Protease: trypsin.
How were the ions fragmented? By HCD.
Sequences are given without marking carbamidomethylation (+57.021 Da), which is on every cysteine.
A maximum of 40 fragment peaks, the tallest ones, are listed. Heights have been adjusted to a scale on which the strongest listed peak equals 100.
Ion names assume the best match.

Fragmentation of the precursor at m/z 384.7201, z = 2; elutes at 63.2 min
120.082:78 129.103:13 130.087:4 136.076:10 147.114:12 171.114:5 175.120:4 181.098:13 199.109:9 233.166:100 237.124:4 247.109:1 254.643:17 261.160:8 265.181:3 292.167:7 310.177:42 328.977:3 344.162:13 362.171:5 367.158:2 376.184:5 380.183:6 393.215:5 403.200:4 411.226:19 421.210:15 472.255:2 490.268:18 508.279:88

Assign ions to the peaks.
147.11 -> y1 | 310.18 -> y2 | 411.23 -> y3 | 508.28 -> y4 | 254.64 -> y4++ | 261.16 -> b2 | 129.10 -> y1-H2O | 130.09 -> y1-NH3 | 292.17 -> y2-H2O | 393.22 -> y3-H2O | 490.27 -> y4-H2O | 233.17 -> a2 | 171.11 -> int PT-CO | 181.10 -> int PT-H2O | 199.11 -> int PT | 344.16 -> int PTY-H2O | 362.17 -> int PTY | 120.08 -> F immonium | 136.08 -> Y immonium

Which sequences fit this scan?
FIPTYK
Reliability: good, 90%
Could also be: none in contention

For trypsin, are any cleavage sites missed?
There are none.

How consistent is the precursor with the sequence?
Compared with the calculated m/z (384.7182), the error amounts to +5.0 ppm.